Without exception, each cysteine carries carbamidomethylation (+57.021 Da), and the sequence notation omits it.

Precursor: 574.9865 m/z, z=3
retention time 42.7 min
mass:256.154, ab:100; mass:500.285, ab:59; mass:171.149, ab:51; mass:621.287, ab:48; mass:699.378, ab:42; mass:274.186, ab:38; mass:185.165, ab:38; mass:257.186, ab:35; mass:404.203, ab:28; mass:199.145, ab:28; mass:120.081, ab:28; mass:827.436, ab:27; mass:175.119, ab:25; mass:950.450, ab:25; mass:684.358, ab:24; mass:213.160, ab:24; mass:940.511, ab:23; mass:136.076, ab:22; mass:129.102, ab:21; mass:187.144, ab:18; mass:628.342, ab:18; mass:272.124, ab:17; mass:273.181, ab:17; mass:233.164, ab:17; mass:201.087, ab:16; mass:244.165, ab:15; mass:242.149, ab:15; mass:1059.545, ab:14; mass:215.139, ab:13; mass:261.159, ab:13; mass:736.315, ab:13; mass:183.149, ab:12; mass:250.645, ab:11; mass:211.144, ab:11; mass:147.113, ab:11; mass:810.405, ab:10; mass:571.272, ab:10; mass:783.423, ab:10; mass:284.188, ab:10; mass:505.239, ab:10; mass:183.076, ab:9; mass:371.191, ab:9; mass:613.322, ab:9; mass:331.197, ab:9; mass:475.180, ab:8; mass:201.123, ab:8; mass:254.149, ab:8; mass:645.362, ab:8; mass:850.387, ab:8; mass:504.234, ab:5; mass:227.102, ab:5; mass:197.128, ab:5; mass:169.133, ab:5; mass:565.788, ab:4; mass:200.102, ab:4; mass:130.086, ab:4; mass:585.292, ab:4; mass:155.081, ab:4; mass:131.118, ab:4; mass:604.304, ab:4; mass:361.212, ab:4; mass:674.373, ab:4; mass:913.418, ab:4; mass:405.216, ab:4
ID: VLAEAEAVLQAQPEVR (confidence 99%)
Mods: none | Formula: C75H127N21O25 | Calculated monoisotopic mass: 1721.9312 Da | Error: +3.8 ppm | Organism: Myxococcus xanthus
Explained peaks: y1 (175.119); a2 (185.165); b2 (213.160); y4(2+) (250.645); internal AEA (272.124); y2 (274.186); internal AEAV (371.191); y7-H2O(2+) (405.216); y4 (500.285); b6 (613.322); y5 (628.342); b7 (684.358); y6 (699.378); b8 (783.423); y7-NH3 (810.405); y7 (827.436); y8 (940.511)

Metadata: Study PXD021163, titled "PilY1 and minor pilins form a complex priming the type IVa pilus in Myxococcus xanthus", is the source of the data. This one is from Myxococcus xanthus DK 1622. Experimental condition: strain: DK1622 derivative. Protease used: trypsin. Acquired on Q Exactive.